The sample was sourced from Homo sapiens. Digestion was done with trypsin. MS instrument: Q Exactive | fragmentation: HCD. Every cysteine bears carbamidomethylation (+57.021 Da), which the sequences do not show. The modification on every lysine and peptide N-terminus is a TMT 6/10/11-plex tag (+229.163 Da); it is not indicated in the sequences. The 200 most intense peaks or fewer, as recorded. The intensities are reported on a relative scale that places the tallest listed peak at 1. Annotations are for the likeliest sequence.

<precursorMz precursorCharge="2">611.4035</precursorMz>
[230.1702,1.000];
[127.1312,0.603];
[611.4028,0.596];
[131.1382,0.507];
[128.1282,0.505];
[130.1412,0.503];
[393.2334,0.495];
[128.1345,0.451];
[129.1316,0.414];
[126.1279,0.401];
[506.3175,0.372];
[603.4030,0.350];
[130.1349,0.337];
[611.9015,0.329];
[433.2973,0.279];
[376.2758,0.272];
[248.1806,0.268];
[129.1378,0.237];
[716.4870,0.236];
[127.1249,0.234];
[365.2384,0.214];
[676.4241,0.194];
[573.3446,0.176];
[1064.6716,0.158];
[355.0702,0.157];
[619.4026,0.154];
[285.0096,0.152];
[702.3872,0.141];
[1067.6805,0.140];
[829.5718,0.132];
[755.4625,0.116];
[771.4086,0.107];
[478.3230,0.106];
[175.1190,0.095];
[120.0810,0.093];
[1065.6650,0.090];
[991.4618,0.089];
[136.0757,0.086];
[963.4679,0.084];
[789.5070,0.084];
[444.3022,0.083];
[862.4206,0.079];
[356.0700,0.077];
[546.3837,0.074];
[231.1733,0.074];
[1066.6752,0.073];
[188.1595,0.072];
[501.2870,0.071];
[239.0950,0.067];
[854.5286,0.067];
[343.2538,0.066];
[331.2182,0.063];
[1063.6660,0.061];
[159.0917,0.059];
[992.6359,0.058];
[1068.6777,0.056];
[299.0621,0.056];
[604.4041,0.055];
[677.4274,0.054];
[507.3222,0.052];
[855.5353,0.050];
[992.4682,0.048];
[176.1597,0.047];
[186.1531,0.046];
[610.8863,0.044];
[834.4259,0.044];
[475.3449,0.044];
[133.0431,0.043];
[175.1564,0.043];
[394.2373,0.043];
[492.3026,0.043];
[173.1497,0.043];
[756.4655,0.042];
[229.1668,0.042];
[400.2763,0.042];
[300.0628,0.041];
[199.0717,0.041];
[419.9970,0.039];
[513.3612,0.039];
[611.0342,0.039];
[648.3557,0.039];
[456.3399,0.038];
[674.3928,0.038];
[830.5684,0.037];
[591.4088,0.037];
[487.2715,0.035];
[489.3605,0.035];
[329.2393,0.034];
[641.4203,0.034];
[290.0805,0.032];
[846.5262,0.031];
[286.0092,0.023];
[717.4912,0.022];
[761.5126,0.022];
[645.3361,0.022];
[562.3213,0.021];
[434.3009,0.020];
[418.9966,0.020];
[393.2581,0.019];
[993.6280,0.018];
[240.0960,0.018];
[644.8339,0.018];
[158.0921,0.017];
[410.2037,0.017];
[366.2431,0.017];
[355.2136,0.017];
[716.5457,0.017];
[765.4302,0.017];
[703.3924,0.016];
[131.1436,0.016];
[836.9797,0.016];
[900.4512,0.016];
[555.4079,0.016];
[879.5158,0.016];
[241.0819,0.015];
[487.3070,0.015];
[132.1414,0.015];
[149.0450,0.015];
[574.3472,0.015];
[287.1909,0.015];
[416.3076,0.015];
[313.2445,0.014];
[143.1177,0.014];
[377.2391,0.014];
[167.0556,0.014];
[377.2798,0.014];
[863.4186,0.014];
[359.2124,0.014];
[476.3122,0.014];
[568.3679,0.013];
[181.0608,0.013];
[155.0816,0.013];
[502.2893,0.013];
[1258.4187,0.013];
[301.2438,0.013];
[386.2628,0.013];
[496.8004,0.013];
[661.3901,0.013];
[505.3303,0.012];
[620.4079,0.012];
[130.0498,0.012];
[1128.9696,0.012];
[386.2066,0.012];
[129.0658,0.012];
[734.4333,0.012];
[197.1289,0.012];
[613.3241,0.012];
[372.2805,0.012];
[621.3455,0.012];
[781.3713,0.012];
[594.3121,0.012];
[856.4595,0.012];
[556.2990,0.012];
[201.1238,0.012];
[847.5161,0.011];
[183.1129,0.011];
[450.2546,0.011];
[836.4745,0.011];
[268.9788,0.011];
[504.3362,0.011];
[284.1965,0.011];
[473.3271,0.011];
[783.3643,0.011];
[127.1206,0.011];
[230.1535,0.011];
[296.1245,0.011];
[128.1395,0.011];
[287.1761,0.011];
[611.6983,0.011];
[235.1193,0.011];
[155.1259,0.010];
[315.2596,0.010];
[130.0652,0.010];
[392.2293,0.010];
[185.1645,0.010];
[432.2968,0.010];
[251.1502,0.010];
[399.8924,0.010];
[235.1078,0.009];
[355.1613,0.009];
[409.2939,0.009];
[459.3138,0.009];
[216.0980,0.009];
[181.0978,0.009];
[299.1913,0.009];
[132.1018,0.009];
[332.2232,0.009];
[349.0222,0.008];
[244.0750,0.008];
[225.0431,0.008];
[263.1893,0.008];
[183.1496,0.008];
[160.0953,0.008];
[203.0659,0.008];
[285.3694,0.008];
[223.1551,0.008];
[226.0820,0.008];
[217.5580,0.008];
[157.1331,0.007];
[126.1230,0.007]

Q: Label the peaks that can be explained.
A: 376.28: y1; 433.30: y2; 546.38: y3; 603.40: y4; 716.49: y5; 829.57: y6; 393.23: b1; 506.32: b2; 619.40: b3; 676.42: b4; 789.51: b5; 846.53: b6; 365.24: a1; 478.32: a2; 591.41: a3; 761.51: a5; 611.40: precursor^2; 284.20: int IIG; 136.08: Y immonium; 230.17: cleaved tag; 126.12: tag reporter; 126.13: tag reporter; 127.12: tag reporter; 127.12: tag reporter; 127.13: tag reporter; 128.13: tag reporter; 128.13: tag reporter; 128.14: tag reporter; 129.13: tag reporter; 129.14: tag reporter; 130.13: tag reporter; 130.14: tag reporter; 131.14: tag reporter; 131.14: tag reporter; 132.14: tag reporter isotope; 231.17: cleaved tag isotope; 366.24: a1 isotope; 377.28: y1 isotope; 394.24: b1 isotope; 434.30: y2 isotope; 507.32: b2 isotope; 604.40: y4 isotope; 611.90: precursor^2 isotope; 620.41: b3 isotope; 677.43: b4 isotope; 717.49: y5 isotope; 830.57: y6 isotope

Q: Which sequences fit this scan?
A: YIIGIGK
P(correct): 0.99
Next best: none in contention

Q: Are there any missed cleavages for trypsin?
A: It has none.